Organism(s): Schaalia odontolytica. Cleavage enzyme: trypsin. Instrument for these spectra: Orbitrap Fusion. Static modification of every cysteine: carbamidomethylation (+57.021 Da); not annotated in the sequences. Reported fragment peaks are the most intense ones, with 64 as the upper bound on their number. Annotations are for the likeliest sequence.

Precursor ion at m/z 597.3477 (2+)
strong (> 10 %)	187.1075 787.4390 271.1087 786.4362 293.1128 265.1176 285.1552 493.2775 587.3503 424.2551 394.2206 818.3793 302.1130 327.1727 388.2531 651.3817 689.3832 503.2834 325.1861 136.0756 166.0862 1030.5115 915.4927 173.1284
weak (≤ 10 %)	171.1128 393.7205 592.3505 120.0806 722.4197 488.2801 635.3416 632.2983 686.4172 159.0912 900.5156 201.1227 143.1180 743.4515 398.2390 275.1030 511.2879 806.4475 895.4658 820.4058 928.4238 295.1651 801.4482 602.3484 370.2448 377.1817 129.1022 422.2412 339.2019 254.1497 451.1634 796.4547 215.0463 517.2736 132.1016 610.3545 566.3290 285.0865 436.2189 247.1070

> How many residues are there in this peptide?
It contains 13 residues.

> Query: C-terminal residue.
It is alanine (A).

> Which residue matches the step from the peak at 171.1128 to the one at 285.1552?
The distance between the peaks is 114.0424, which fits the residue mass of asparagine (N), 114.0429.

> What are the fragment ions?
187.11 -> y2, 796.45 -> y9, 171.11 -> b2, 285.16 -> b3, 398.24 -> b4, 651.38 -> b7, 722.42 -> b8, 143.12 -> a2, 370.24 -> a4

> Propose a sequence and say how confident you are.
- GLNLPGVAVSVPA 99%